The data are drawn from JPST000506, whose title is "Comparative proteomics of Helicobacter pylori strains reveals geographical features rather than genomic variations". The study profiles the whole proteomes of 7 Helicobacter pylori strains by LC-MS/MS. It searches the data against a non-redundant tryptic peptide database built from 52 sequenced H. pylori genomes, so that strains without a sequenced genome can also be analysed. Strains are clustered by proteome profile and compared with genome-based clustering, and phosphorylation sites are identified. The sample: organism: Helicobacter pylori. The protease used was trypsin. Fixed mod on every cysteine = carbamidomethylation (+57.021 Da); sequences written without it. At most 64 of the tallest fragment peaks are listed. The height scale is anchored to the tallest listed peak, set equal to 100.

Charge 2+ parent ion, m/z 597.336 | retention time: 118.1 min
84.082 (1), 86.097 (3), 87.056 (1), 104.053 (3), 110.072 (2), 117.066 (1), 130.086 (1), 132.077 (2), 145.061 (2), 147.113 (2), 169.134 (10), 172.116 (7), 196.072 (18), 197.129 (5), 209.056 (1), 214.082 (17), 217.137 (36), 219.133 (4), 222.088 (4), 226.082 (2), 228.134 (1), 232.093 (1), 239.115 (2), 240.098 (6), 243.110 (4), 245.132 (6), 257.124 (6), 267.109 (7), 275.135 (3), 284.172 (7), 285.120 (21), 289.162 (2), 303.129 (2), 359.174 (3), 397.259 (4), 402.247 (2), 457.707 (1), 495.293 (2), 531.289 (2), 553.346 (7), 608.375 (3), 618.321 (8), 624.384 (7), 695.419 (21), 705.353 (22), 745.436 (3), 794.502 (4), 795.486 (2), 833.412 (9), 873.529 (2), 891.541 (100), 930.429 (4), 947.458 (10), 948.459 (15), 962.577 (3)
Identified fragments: 84.082: immonium K-NH3; 86.097: immonium L/I; 110.072: immonium H; 117.066: a2; 130.086: y1-NH3; 145.061: b2; 147.113: y1; 169.134: int(PV-CO); 197.129: int(PV); 214.082: b3-H2O; 228.134: int(AGV); 232.093: b3; 275.135: a4; 284.172: y2; 285.120: b4-H2O; 303.129: b4; 397.259: y3; 495.293: int(PVAAGV); 553.346: y5; 624.384: y6; 695.419: y7; 891.541: y9; 962.577: y10
Assignment: GSSAPVAAGVIHK (0.99)
Chemical formula: C52H88N16O16; Intensity explained: 53%; Bonds covered: 9 of 12; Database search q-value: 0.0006; Precursor neutral mass: 1192.657 Da; Residues the ladder does not order: G1-S2, P5-V6, G9-V10
Probable co-eluting peptide: MINQSSELNR/2 at m/z 596.29, with 245.132: b2; 289.162: y2; 359.174: b3; 402.247: y3; 531.289: y4; 618.321: y5; 705.353: y6; 833.412: y7; 947.458: y8